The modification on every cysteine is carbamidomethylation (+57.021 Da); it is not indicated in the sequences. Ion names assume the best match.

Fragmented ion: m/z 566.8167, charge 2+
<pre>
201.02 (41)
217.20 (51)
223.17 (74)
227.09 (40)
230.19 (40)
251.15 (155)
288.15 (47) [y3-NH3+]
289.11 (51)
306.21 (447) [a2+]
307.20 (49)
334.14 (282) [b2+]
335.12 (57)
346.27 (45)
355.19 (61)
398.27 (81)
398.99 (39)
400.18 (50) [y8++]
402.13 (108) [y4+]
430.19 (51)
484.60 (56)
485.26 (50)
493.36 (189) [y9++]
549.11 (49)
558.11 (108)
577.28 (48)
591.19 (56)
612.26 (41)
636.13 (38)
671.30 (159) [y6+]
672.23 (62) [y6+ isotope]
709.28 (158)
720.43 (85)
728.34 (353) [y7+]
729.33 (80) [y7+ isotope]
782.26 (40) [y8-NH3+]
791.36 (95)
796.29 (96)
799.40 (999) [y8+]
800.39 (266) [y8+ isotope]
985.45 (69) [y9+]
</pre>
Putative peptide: FWAGLRPGTK
Reliability: 0.99
Lower-ranked matches: -
Mass error: -0.1 ppm; Matched intensity: 65%; Bonds covered: 5 of 9; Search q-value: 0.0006; Stretches of unproven order: L5-R6, P7-K10

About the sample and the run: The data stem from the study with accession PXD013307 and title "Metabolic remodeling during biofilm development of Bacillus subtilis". The origin of the sample is Bacillus subtilis subsp. subtilis NCIB 3610 = ATCC 6051 = DSM 10. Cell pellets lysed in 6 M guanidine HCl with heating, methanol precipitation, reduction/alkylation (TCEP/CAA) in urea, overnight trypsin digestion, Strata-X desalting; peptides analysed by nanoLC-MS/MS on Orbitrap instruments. The sample: strain: NCIB 3610; material: pellicle biofilm cells; time: 32 h. The proteins had been digested by trypsin. Precursors were fragmented using HCD. Low-resolution MS/MS; allow 0.5 m/z on fragment masses.